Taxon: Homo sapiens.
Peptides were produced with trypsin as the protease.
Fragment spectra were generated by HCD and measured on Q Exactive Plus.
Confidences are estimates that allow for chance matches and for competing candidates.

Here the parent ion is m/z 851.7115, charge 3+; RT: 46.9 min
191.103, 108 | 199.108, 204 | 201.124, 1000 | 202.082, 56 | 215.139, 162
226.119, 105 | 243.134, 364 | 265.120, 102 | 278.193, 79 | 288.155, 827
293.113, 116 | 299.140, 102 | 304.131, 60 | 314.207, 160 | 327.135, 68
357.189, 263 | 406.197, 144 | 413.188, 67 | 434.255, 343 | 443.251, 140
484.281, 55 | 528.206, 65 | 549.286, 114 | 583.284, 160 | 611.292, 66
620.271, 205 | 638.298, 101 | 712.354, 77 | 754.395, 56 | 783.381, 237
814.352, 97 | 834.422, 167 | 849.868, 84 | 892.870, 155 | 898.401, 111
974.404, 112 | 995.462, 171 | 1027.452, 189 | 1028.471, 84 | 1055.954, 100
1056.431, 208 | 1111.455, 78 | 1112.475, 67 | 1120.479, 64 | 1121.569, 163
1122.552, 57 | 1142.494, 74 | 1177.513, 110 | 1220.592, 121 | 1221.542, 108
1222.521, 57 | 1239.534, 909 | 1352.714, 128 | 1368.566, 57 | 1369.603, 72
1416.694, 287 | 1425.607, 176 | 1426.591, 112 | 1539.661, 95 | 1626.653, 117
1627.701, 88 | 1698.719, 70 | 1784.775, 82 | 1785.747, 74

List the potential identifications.
- TVIEYYSASNGEPDEDAYDMRK | very strong

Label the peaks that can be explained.
y3 = 434.255, y4 = 549.286, y5 = 712.354, y6 = 783.381, y7 = 898.401, y8 = 1027.452, y9 = 1142.494, y10 = 1239.534, y10++ = 620.271, y11 = 1368.566, y12 = 1425.607, y13 = 1539.661, y14 = 1626.653, y16++ = 892.870, y17++ = 974.404, y18++ = 1055.954, y19++ = 1120.479, b2 = 201.124, b3 = 314.207, b4 = 443.251, y10-H2O = 1221.542, y10-NH3 = 1222.521, y19-H2O++ = 1111.455, SN internal = 202.082, IE-CO internal = 215.139, IE internal = 243.134, EY-CO internal = 265.120, EY internal = 293.113, YY-CO internal = 299.140, YY internal = 327.135, IEY internal = 406.197

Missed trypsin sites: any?
Yes; the enzyme missed 1, after R21.